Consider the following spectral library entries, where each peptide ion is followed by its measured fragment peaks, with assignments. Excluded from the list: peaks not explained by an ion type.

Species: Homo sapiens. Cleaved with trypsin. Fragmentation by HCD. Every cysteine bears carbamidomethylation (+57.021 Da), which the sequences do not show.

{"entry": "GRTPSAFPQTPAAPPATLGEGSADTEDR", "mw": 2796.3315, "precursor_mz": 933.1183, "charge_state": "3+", "ions": [[1754.815, 16, "y18"], [1515.691, 267, "y15"], [1418.640, 94, "y14"], [1321.591, 14, "y13"], [1282.653, 514, "b13"], [1254.657, 60, "a13"], [1250.550, 36, "y12"], [1211.613, 52, "b12"], [1149.504, 67, "y11"], [1043.526, 166, "b10"], [1040.991, 40, "y21++"], [1036.418, 248, "y10"], [979.397, 38, "y9"], [942.479, 60, "b9"], [881.466, 18, "b18++"], [877.914, 111, "y18++"], [872.462, 52, "b18-H2O++"], [850.354, 103, "y8"], [824.925, 13, "b17++"], [793.869, 41, "y16++"], [793.332, 17, "y7"], [758.350, 1000, "y15++"], [749.846, 41, "y15-H2O++ isotope"], [749.344, 41, "y15-H2O++"], [717.368, 231, "b7"], [709.824, 15, "y14++"], [706.301, 19, "y6"], [642.330, 93, "b13++ isotope"], [641.832, 84, "b13++"], [632.825, 62, "b13-H2O++"], [606.311, 13, "b12++"], [570.300, 20, "b6"], [566.294, 39, "int(PQTPAA)"], [522.268, 71, "b10++"], [520.237, 49, "y4"], [513.757, 14, "b10-NH3++"], [495.256, 14, "int(PQTPA)"], [327.166, 67, "int(PQT)"], [266.150, 18, "int(APP)"], [240.134, 65, "int(PAA)"], [226.119, 66, "int(PQ)"], [175.119, 49, "y1"], [169.097, 56, "int(PA)"], [141.102, 13, "int(PA-CO)"], [120.081, 14, "F immonium"]]}
Match probability: 99%